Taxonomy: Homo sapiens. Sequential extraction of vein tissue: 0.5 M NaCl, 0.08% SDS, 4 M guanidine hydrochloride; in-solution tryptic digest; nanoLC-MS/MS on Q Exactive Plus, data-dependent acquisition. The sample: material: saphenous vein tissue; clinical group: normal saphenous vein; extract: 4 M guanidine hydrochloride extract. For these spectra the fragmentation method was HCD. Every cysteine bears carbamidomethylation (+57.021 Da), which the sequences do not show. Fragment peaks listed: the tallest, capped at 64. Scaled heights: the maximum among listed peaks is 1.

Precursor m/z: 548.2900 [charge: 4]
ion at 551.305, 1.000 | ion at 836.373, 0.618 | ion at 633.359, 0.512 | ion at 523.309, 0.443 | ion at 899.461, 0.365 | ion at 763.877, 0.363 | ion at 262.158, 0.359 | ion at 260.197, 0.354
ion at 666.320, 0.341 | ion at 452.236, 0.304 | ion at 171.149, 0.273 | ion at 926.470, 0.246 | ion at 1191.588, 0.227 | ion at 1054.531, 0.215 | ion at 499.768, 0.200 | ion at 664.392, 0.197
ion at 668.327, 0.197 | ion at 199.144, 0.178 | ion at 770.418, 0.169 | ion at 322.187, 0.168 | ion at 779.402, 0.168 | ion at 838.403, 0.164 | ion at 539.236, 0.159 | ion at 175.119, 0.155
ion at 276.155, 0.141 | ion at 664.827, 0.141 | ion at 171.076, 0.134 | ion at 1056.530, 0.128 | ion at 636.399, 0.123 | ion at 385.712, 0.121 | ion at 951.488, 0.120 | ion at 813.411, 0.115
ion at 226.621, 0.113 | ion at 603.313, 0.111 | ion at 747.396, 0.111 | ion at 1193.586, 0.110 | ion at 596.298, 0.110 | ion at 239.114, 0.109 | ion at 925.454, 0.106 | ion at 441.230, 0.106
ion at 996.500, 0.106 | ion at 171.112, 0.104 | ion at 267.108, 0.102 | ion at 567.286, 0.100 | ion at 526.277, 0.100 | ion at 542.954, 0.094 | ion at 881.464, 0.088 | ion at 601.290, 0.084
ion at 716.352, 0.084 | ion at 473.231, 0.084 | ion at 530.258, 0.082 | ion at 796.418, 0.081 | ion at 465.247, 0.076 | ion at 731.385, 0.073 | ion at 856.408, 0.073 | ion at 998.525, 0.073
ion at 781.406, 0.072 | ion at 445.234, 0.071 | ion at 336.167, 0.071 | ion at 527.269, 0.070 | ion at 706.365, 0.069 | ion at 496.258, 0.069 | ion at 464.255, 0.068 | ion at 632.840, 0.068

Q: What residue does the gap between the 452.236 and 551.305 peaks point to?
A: Between the peaks lies a gap of 99.069, matching valine (V), for which the residue mass is 99.068.

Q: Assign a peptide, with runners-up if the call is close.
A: RHTGVIPTHHQFITNERF - 99%

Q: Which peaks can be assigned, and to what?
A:
m/z 226.621: b4^2
m/z 276.155: b5^2
m/z 322.187: y2
m/z 336.167: internal-PTH
m/z 452.236: b4
m/z 523.309: a5
m/z 526.277: internal-HQFI
m/z 551.305: b5
m/z 596.298: y9^2
m/z 632.840: b11^2
m/z 664.392: b6
m/z 664.827: y10^2
m/z 666.320: y5
m/z 706.365: b12^2
m/z 763.877: y12^2
m/z 779.402: y6
m/z 926.470: y7
m/z 1054.531: y8
m/z 1191.588: y9

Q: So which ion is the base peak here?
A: The identity of the m/z 551.305 peak is b5: the first 5 residues (RHTGV), charge 1+.

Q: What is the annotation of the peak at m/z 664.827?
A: m/z 664.827 = y10^2; the last 10 residues (HHQFITNERF), charge 2+.